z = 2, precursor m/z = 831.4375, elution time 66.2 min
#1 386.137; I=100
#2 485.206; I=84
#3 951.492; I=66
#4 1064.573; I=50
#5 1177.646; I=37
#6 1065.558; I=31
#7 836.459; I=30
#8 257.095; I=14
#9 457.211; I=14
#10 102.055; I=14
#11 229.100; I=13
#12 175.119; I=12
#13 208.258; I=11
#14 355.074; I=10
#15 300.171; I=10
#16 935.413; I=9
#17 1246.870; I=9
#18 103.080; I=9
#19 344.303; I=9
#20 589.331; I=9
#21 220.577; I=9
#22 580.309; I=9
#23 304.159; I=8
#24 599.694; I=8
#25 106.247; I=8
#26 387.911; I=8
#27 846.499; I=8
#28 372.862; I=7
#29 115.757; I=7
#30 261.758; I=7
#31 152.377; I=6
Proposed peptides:
* C(+39.99)IEVLIDKQYIER - favoured, 75%
* anything else - outside chance, 25%
Fragment annotation: 386.14 b3, 485.21 b4, 951.49 y7, 1064.57 y8, 1177.65 y9, 836.46 y6, 257.10 b2, 457.21 a4, 102.06 E immonium, 229.10 a2, 175.12 y1, 589.33 y9++, 580.31 y4, 304.16 y2

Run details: Taxonomy: Homo sapiens. The study asks whether proteolytic degradation of podocyte cytoskeletal proteins in kidneys donated after brain death relates to post-transplant graft dysfunction. Pooled donor kidney biopsies from suboptimal and good outcome groups were separated by SDS-PAGE, and gel lanes were cut into slices for protein topography and migration analysis (PROTOMAP). Each pool was run in two aliquot lanes. Conditions of this sample: run type: fraction series; material: kidney cortex biopsy, pooled; fraction: gel slice 09. The digest was prepared with trypsin. The peptides were measured on Q Exactive HF.